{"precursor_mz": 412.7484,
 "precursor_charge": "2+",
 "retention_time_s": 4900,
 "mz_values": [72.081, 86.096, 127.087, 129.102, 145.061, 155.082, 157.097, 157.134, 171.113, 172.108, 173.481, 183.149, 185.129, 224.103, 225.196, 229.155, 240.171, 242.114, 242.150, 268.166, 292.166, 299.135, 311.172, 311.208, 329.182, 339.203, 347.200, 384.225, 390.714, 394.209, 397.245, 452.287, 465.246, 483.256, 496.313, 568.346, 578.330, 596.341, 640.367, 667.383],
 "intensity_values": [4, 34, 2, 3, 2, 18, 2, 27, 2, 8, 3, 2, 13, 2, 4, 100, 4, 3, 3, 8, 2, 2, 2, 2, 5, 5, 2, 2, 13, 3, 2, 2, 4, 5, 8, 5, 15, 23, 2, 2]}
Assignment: ALGSPGLPL
Match confidence: 99%
Modified residues: none | Theoretical neutral mass: 823.4804 Da | Explained intensity: 82% | From protein: Liprin-alpha-3 (PPFIA3, O75145) | Position in protein: 1161-1169 | Taxon: Homo sapiens | Neutral mass: 823.482 Da | Residues whose order the peaks leave open: A1-L2, P5-G6, P8-L9
Peak identities: y2+ = 229.155, immonium L/I = 86.096, a2+ = 157.134, b7+ = 596.341, internal PG = 155.082, b7-H2O+ = 578.330, b2+ = 185.129, y5+ = 496.313, internal PGL = 268.166, b6+ = 483.256, a7+ = 568.346, b4+ = 329.182, b6-H2O+ = 465.246, b3+ = 242.150, internal GSP = 242.114, y7+ = 640.367, internal GSP-H2O = 224.103, internal PG-CO = 127.087, internal GSPG = 299.135, internal GS = 145.061, internal LG = 171.113, b4-H2O+ = 311.172

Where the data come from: Source organism: Homo sapiens. Sample details: run type: fraction series; strain: SK-N-MC expressing HLA-A*02:01; material: cells; health: Ewing sarcoma; treatment: interferon gamma; dose: 100 IU/mL; time: 24 h; extract: HLA class I peptides (bb7.2 immunoprecipitation); fraction: 3. No digest: the peptides were measured without adding a protease. Data were collected with HCD fragmentation on Orbitrap Fusion.